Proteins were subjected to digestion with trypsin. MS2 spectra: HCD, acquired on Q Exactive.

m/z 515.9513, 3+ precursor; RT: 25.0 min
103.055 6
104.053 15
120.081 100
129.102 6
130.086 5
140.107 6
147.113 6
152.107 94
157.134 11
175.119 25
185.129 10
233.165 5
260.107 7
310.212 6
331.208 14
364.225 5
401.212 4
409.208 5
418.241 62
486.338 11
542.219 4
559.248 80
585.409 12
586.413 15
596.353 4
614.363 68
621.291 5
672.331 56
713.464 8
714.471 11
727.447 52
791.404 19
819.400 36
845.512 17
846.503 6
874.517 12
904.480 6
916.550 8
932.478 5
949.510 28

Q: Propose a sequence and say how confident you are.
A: REGTDLFLK[+68.0262]SGVR
Certainty: 99%

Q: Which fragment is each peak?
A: 120.081 (immonium F), 175.119 (y1), 310.212 (internal LK[+68.0262]), 331.208 (y3), 364.225 (y6^2), 401.212 (y4-NH3), 418.241 (y4), 542.219 (b5-NH3), 559.248 (b5), 596.353 (y5-H2O), 614.363 (y5), 672.331 (b6), 727.447 (y6), 791.404 (a7), 819.400 (b7), 874.517 (y7), 932.478 (b8)

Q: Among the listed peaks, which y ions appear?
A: y1, y3, y4, y5, y6 and y7.